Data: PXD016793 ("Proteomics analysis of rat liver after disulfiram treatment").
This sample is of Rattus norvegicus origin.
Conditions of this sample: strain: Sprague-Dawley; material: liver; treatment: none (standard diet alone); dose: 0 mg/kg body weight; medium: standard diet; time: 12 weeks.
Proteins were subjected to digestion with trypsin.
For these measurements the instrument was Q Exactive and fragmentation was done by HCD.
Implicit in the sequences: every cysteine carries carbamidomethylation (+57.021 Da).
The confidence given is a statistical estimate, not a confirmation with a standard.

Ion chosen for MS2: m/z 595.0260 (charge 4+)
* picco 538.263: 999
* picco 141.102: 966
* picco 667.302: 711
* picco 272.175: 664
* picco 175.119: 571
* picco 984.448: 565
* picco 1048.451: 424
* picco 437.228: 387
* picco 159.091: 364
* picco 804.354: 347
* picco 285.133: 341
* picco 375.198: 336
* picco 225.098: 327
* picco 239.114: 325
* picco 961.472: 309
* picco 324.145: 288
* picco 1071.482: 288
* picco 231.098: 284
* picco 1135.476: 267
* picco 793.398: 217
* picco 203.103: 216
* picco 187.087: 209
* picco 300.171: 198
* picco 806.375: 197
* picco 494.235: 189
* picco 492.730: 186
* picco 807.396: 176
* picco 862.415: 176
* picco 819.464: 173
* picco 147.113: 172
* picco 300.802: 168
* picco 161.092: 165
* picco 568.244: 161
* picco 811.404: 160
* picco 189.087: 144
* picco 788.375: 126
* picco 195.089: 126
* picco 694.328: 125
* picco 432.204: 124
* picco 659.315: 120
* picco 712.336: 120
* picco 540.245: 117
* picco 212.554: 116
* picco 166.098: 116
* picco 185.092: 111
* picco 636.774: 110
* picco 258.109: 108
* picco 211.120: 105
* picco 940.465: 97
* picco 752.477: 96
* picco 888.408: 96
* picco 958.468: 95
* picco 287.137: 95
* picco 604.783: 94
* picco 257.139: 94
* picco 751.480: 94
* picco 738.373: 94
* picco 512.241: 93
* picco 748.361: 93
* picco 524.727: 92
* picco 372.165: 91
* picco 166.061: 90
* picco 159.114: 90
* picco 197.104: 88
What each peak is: 175.119 y1 +R, 375.198 y3 +AE, 538.263 y4 +Y, 667.302 y5 +E, 804.354 y6 +H, 1048.451 y8 +PM[Oxidation], 524.727 y8++, 1135.476 y9 +S, 568.244 y9++, 636.774 y10++ +H, 300.171 b2 +LW, 437.228 b3 +H, 712.336 b6 +TSS, 811.404 b7 +V, 958.468 b8 +F, 287.137 y2-NH3, 984.448 y8-CH4SO, 492.730 y8-CH4SO++, 1071.482 y9-CH4SO, 694.328 b6-H2O, 793.398 b7-H2O, 940.465 b8-H2O, 272.175 a2, 161.092 TS-CO internal, 185.092 SP internal, 189.087 TS internal, 197.104 HS-CO internal, 211.120 HT-CO internal, 225.098 HS internal, 239.114 HT internal, 257.139 FH-CO internal, 285.133 FH internal, 324.145 WH internal, 372.165 FHS internal, 432.204 FFH internal, 159.091 imm. W
Likeliest peptide: LWHTSSVFFHSPM[Oxidation]HEYAER (confidence 99%)
Matched intensity: 67%
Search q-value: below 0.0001
From protein: Alanine--glyoxylate aminotransferase 2, mitochondrial (Agxt2, Q64565)
Position in protein: 132-150
Measured neutral mass: 2376.075 Da